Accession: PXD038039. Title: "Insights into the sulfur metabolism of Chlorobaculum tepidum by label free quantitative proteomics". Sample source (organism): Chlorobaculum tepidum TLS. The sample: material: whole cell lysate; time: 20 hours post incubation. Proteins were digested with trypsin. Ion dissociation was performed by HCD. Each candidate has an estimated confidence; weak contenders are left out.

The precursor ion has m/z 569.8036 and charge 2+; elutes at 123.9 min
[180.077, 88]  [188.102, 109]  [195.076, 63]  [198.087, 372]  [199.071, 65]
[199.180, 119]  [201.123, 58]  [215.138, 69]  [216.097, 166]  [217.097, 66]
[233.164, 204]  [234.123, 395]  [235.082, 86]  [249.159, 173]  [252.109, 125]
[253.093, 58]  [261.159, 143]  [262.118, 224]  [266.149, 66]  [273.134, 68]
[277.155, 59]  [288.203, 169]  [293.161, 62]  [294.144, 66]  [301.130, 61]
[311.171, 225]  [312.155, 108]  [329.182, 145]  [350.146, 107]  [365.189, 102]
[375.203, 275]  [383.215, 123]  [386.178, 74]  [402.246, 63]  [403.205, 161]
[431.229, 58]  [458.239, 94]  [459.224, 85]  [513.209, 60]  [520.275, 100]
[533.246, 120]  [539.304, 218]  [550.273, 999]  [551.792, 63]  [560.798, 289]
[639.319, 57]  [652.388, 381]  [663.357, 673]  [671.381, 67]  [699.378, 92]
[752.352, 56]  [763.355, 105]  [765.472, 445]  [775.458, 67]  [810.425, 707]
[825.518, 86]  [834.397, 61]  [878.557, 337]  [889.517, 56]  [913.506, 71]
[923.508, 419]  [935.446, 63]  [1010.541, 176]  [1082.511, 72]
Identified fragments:
- 188.102: a2
- 198.087: b2-H2O
- 199.071: b2-NH3
- 201.123: int. SL
- 216.097: b2
- 233.164: int. LF-CO
- 234.123: int. FN-CO
- 261.159: int. LF
- 262.118: int. FN
- 311.171: b3-H2O
- 312.155: b3-NH3
- 329.182: b3
- 375.203: int. IFN
- 386.178: y3-NH3
- 403.205: y3
- 458.239: b4-H2O
- 459.224: b4-NH3
- 533.246: y4-NH3
- 550.273: y4
- 560.798: precursor-H2O++
- 663.357: y5
- 810.425: y6
- 923.508: y7
- 1010.541: y8
Leading candidate: QSLFIFNNR (confidence 0.99)
Theoretical neutral mass: 1137.5931 Da | Error: -0.4 ppm | Backbone bonds with an ion: 6 of 8 | Source protein: Alpha-amylase family protein (CT0304, Q8KFM2) | Order taken from the database: N7-R9